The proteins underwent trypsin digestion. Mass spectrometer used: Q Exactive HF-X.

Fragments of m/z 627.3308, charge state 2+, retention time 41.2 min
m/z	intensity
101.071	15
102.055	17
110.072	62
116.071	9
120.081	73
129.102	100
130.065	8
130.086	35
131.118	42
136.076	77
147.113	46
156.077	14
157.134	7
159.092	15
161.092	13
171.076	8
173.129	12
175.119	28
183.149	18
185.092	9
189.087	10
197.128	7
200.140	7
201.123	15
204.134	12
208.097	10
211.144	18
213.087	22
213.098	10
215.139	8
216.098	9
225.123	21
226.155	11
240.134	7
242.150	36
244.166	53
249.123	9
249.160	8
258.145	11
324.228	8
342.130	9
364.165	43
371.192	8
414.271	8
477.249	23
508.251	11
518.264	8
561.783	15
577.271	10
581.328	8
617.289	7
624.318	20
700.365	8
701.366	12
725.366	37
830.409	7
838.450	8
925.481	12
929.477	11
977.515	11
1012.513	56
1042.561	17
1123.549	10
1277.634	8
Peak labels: immonium Q = 101.071 | immonium F = 120.081 | y1-H2O = 129.102 | y1-NH3 = 130.086 | y1 = 147.113 | y2 = 204.134 | b2-NH3 = 225.123 | b2 = 242.150 | y3 = 364.165 | y4 = 477.249 | y10-H2O^2 = 561.783 | y5 = 624.318 | y6 = 725.366 | y7 = 838.450 | y8 = 925.481 | y9 = 1012.513 | y10-NH3 = 1123.549
Candidates, best first:
  IQSSITFLC(cam)GK (confidence 99%)
PTMs: carbamidomethylation on C9 | Explained intensity: 44% | Measured neutral mass: 1252.647 Da